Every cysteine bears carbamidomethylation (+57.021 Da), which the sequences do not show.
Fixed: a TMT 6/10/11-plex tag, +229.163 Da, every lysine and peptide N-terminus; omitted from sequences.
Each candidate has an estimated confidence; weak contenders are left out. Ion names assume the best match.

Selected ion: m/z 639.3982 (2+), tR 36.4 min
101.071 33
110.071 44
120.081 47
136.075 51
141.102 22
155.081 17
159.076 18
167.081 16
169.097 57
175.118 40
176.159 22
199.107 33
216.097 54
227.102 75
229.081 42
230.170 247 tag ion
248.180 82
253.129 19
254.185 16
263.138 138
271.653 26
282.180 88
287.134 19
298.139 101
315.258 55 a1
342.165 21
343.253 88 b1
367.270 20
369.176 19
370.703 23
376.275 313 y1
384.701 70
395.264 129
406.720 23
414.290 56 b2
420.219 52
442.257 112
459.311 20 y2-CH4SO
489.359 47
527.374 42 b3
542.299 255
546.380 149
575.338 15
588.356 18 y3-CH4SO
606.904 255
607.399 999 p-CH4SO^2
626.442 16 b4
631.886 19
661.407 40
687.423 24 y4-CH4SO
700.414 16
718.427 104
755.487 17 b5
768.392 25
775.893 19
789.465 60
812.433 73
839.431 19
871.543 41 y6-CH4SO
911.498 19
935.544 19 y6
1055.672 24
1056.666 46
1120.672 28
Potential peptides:
1. IAIVEM[Oxidation]K: 90%
Modified residues: oxidation on M6 | Formula: C52[13C]8H106N10[15N]2O15S | Calculated monoisotopic mass: 1276.7830 Da | Cleavages seen: 6 of 6 | Protein: Bacterioferritin (DQK91_04480, A0A6P1ZNE3) | Location: 51-57 | Organism: Oceanidesulfovibrio marinus | Measured neutral mass: 1276.782 Da | Residues the ladder does not order: none

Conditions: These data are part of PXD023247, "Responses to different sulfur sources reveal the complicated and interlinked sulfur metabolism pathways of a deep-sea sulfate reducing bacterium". Source organism: Oceanidesulfovibrio marinus. Sample details: run type: fraction series; strain: CS1; material: cells. Digest: trypsin. Fragment spectra were generated by HCD and measured on Q Exactive Plus.